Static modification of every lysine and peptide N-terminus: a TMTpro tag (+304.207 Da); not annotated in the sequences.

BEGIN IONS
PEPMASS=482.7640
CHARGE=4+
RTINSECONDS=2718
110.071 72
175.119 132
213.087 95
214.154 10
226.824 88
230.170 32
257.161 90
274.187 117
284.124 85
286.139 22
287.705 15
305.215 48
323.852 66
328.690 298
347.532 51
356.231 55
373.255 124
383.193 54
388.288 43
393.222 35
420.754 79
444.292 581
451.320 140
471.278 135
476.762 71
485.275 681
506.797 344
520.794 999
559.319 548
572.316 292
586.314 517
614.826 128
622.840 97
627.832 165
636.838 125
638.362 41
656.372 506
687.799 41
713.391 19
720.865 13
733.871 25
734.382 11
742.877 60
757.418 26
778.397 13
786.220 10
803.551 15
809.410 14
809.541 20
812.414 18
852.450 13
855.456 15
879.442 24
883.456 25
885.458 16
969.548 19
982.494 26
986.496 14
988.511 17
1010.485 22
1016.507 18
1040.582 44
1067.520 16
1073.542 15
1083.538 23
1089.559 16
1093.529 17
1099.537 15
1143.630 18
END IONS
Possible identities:
  LRHEEAMTPDAVVR (99%)
Molecular formula: C76[13C]7H139N23[15N]2O25S | Calculated mass: 1927.0270 Da | Intensity explained: 76% | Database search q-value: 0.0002 | Observed mass: 1927.027 Da
What each peak is: 520.79 -> b6++; 485.28 -> b5++; 444.29 -> y4; 559.32 -> y5; 586.31 -> b7++; 656.37 -> y6; 328.69 -> y6++; 627.83 -> b8-H2O++; 175.12 -> y1; 636.84 -> b8++; 373.26 -> y3; 274.19 -> y2; 213.09 -> int(PD); 257.16 -> y2-NH3; 284.12 -> int(PDA); 420.75 -> b4++; 110.07 -> imm H; 476.76 -> b5-NH3++; 323.85 -> b5+++; 742.88 -> b10++; 356.23 -> b3++; 383.19 -> int(PDAV); 347.53 -> b6+++; 305.22 -> tag ion; 1040.58 -> b6; 638.36 -> y6-H2O; 757.42 -> y7; 733.87 -> b10-H2O++; 286.14 -> int(DAV); 969.55 -> b5; 287.71 -> b2++; 778.40 -> b11++

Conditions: The sample was digested using trypsin. Run on Orbitrap Fusion Lumos.